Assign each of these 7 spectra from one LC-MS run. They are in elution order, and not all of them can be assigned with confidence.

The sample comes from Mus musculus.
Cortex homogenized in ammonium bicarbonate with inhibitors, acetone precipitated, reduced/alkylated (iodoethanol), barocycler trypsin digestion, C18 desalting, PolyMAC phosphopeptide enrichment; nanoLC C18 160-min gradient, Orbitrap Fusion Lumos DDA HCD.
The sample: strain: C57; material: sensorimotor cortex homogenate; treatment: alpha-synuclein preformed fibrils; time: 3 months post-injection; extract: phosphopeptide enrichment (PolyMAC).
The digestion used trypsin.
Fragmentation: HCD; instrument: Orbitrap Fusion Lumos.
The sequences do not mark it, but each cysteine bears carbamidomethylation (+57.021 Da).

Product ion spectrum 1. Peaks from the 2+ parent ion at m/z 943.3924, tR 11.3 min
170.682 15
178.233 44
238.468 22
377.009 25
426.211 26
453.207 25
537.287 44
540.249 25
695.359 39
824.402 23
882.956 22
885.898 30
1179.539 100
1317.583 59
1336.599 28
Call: VSEHSS(+79.97)PEEEASPHQR - 85%
Theoretical neutral mass: 1884.7639 Da | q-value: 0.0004 | Precursor neutral mass: 1884.770 Da
Ion assignments:
* 537.287 = y4
* 695.359 = y6
* 824.402 = y7
* 1179.539 = y10
* 453.207 = b4
* 540.249 = b5

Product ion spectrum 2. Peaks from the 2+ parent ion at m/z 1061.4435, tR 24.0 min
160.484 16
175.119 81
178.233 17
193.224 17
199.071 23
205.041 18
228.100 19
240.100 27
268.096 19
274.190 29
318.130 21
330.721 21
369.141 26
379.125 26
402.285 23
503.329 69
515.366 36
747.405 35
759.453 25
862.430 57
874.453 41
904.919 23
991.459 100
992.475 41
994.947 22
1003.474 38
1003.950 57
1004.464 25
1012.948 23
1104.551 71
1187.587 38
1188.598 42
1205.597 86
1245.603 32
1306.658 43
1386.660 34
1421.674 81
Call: ES(+79.97)SESTNTTIEDEDTKVR isolated at M+1 - 65%; alternatively GSTES(+79.97)CNTTTEDEDLKVR - 10%; alternatively GST(+79.97)ESCNTTTEDEDLKVR - 10%
Precursor neutral mass: 2120.872 Da (M+1 peak)
Ion assignments (top candidate):
* 175.119 = y1
* 274.190 = y2
* 402.285 = y3
* 503.329 = y4
* 747.405 = y6
* 862.430 = y7
* 991.459 = y8
* 1104.551 = y9
* 1205.597 = y10
* 1306.658 = y11
* 1187.587 = y10-H2O
* 1188.598 = y10-NH3
* 199.071 = b2-H3PO4
* 318.130 = int(EST)

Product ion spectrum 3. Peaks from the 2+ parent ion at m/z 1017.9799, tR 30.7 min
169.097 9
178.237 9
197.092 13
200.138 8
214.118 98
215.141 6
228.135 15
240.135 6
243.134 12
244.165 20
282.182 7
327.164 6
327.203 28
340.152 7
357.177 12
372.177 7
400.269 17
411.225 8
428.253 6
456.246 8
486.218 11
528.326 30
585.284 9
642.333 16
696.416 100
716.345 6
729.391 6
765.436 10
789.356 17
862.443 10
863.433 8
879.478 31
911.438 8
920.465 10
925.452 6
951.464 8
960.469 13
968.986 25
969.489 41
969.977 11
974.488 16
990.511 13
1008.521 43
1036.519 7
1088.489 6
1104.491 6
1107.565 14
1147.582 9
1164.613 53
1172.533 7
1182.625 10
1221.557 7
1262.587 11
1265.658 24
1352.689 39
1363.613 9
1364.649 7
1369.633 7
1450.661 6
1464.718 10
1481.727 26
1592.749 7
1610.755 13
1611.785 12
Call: VNLEESTGVENS(+79.97)PAGARPK - 99%
Theoretical neutral mass: 2033.9419 Da | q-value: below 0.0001 | Precursor neutral mass: 2033.945 Da
Ion assignments:
* 244.165 = y2
* 400.269 = y3
* 528.326 = y5
* 696.416 = y7
* 1262.587 = y12
* 1363.613 = y13
* 1450.661 = y14
* 911.438 = y17²⁺
* 214.118 = b2
* 327.203 = b3
* 456.246 = b4
* 585.284 = b5
* 1172.533 = b11
* 765.436 = y8-H3PO4
* 879.478 = y9-H3PO4
* 1008.521 = y10-H3PO4
* 1088.489 = y10-H2O
* 1164.613 = y12-H3PO4
* 1265.658 = y13-H3PO4
* 1352.689 = y14-H3PO4
* 1481.727 = y15-H3PO4
* 1610.755 = y16-H3PO4
* 862.443 = y17-H3PO4²⁺
* 197.092 = b2-NH3
* 428.253 = a4
* 968.986 = precursor-H3PO4²⁺
* 169.097 = int(PA)
* 200.138 = int(NL-CO)
* 215.141 = int(LE-CO)
* 228.135 = int(NL)
* 243.134 = int(LE)
* 357.177 = int(NLE)
* 372.177 = int(LEE)
* 486.218 = int(NLEE)
* 969.489 = precursor-H3PO4²⁺ 13C

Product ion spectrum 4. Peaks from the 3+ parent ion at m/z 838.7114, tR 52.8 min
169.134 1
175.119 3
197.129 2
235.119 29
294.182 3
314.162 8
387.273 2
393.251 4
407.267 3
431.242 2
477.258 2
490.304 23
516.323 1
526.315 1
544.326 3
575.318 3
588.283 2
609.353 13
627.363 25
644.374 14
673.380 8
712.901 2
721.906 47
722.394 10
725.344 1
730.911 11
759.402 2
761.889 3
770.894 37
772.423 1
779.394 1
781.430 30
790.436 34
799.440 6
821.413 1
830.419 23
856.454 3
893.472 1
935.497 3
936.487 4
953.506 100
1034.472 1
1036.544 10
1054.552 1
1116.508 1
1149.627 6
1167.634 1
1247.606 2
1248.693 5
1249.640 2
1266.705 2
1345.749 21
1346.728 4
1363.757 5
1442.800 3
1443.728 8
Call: CPSDPYKHSLPSQAVNDS(+79.97)YLR - 30%; alternatively CPSDPYKHSLPS(+79.97)QAVNDSYLR - 10%; alternatively CPSDPYKHS(+79.97)LPSQAVNDSYLR - 10%
Positional isomers that this scan does not fully resolve.
Precursor neutral mass: 2513.112 Da
Ion assignments (top candidate):
* 175.119 = y1

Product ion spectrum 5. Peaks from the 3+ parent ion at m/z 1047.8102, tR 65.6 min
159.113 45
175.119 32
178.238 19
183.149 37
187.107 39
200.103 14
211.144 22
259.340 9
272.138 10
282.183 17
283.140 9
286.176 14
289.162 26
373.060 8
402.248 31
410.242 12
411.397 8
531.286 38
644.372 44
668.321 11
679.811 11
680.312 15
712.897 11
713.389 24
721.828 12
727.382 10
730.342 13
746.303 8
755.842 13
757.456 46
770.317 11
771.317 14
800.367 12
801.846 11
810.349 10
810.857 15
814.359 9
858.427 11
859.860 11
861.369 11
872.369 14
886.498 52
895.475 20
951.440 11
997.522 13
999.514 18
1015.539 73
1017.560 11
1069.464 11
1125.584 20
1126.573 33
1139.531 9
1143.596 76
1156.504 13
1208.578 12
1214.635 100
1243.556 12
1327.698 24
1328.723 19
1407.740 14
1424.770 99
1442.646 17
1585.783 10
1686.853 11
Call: SVVNS(+79.97)PHHSTQSDTCPLAQEEILEINR - 30%; alternatively SVVNSPHHS(+79.97)TQSDTCPLAQEEILEINR - 30%; alternatively SVVNSPHHSTQS(+79.97)DTCPLAQEEILEINR - 15%; alternatively SVVNSPHHST(+79.97)QSDTCPLAQEEILEINR - 10%
Positional isomers that this scan does not fully resolve.
Precursor neutral mass: 3140.409 Da
Ion assignments (top candidate):
* 175.119 = y1
* 289.162 = y2
* 402.248 = y3
* 531.286 = y4
* 644.372 = y5
* 757.456 = y6
* 886.498 = y7
* 1015.539 = y8
* 1143.596 = y9
* 1214.635 = y10
* 1424.770 = y12
* 712.897 = y12²⁺
* 187.107 = b2
* 286.176 = b3
* 272.138 = y2-NH3
* 997.522 = y8-H2O
* 1125.584 = y9-H2O
* 1126.573 = y9-NH3
* 1407.740 = y12-NH3
* 679.811 = b13-H3PO4²⁺
* 770.317 = b14-H2O²⁺
* 810.349 = b15-H3PO4²⁺
* 159.113 = a2
* 183.149 = int(PL-CO)
* 200.103 = int(AQ)
* 211.144 = int(PL)
* 282.183 = int(PLA)
* 410.242 = int(PLAQ)
* 668.321 = int(PLAQEE)
* 680.312 = b13-H3PO4²⁺ 13C
* 810.857 = b15-H3PO4²⁺ 13C

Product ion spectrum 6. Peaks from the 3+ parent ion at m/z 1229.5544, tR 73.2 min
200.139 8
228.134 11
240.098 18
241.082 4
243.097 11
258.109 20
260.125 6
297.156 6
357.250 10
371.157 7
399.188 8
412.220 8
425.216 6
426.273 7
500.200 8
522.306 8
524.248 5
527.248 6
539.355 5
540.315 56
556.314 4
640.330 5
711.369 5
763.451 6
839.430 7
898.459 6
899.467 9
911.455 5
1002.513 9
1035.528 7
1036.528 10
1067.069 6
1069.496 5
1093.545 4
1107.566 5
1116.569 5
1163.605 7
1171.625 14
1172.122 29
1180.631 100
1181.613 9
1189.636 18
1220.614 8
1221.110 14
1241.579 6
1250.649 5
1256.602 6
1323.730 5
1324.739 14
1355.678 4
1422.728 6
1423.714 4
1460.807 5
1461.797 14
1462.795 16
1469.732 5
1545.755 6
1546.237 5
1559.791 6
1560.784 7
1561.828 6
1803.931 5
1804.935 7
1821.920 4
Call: (+42.01)-AEQEPTAEQLAQIAAENEEDEHS(+79.97)VNYKPPAQK - 55%
Precursor neutral mass: 3685.641 Da
Ion assignments:
* 540.315 = y5
* 243.097 = b2
* 371.157 = b3
* 500.200 = b4
* 1250.649 = y11-H3PO4
* 1069.496 = y19-H3PO4²⁺

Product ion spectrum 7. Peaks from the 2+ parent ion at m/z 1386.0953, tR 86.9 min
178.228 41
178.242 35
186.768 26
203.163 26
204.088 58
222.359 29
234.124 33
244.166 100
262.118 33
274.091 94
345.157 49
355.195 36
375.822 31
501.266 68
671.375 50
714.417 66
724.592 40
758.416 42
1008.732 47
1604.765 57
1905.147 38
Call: NFTFNDDFSPSSTSS(+79.97)ADLSGLGAEPK - 15%; alternatively NFTFNDDFS(+79.97)PSSTSSADLSGLGAEPK - 10%; alternatively NFTFNDDFSPSSTS(+79.97)SADLSGLGAEPK - 10%; alternatively NFTFNDDFSPSS(+79.97)TSSADLSGLGAEPK - 5%
Positional isomers that this scan does not fully resolve.
Precursor neutral mass: 2770.176 Da
Ion assignments (top candidate):
* 244.166 = y2
* 501.266 = y5
* 671.375 = y7
* 758.416 = y8
* 262.118 = b2
* 355.195 = y3-H2O
* 345.157 = b3-H2O
* 234.124 = a2